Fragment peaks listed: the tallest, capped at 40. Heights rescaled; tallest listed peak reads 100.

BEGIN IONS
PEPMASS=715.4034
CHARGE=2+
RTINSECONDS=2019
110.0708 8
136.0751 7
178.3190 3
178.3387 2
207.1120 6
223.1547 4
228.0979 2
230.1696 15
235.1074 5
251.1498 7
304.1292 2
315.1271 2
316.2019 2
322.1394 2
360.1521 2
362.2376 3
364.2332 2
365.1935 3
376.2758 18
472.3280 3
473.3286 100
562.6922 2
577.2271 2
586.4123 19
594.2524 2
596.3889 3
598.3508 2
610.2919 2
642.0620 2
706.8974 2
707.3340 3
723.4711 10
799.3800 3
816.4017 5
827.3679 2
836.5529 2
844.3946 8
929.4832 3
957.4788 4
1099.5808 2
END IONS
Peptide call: YASSANLHLPK[TMT6plex]
Probability: 99%
Not ruled out: none close
PTMs: a TMT 6/10/11-plex tag on K11
Calculated monoisotopic mass: 1428.7928 Da
Error: -0.4 ppm
Protein: Alpha-1-antiproteinase (SERPINA1, P34955)
Residues: 302-312
Measured neutral mass: 1428.792 Da
Residues the ladder does not order: Y1-A2, S4-N6
Matched peaks:
- 110.0708: imm(H)
- 136.0751: imm(Y)
- 207.1120: a2
- 223.1547: int(LH-CO)
- 230.1696: intact tag
- 235.1074: b2
- 251.1498: int(LH)
- 304.1292: b3-H2O
- 322.1394: b3
- 360.1521: int(SSAN)
- 364.2332: int(LHL)
- 365.1935: int(NLH)
- 376.2758: y1
- 473.3286: y2
- 577.2271: b6-NH3
- 586.4123: y3
- 594.2524: b6
- 598.3508: y9(2+)
- 707.3340: b7
- 723.4711: y4
- 816.4017: a8
- 827.3679: b8-NH3
- 836.5529: y5
- 844.3946: b8
- 929.4832: a9
- 957.4788: b9

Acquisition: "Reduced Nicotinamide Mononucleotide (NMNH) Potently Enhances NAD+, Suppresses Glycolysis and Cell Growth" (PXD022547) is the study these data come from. The sample is from Homo sapiens. The sample: material: cultured cells. The digest was prepared with trypsin. The instrument was Orbitrap Fusion Lumos, and the fragmentation method was HCD.